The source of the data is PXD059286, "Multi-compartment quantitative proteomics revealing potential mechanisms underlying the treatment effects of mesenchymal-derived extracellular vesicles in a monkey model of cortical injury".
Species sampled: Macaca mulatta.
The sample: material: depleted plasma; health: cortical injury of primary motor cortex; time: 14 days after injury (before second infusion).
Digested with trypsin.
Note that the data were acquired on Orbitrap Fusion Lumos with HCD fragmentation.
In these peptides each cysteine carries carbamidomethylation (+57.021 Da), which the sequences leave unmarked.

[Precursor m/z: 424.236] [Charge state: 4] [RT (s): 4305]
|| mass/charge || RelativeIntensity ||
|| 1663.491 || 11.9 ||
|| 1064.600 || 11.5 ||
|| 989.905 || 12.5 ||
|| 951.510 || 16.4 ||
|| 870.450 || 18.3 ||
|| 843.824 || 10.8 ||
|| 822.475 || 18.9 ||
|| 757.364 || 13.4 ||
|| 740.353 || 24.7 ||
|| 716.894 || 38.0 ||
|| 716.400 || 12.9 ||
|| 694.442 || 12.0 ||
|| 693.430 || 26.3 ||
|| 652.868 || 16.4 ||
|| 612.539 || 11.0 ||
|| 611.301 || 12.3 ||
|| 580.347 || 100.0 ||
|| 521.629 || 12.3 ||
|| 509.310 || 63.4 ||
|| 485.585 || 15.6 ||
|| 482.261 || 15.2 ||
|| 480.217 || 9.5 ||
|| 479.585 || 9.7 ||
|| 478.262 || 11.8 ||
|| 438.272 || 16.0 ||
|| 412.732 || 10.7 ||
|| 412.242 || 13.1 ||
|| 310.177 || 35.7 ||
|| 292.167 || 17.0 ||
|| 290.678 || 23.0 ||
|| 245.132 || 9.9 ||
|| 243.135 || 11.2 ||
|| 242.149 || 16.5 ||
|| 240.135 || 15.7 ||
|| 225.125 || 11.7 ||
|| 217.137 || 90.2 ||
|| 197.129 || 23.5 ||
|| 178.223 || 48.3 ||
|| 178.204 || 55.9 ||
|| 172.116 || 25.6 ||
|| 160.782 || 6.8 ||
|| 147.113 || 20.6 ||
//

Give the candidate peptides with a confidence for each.
  MLQEKIEEIAAKYK | confident, 99%

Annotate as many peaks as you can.
y1 = 147.113, a2 = 217.137, internal IE-H2O = 225.125, internal LQ = 242.149, internal IE = 243.135, b2 = 245.132, y5++ = 290.678, y2-H2O = 292.167, y2 = 310.177, y3 = 438.272, y4 = 509.310, y13+++ = 521.629, y5 = 580.347, y6 = 693.430, y12-H2O++ = 716.400, y12-NH3++ = 716.894, y7 = 822.475, y8 = 951.510, y9 = 1064.600

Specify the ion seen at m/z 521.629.
The peak at m/z 521.629 is assigned to y13+++, which represents the last 13 residues (LQEKIEEIAAKYK), charge 3+.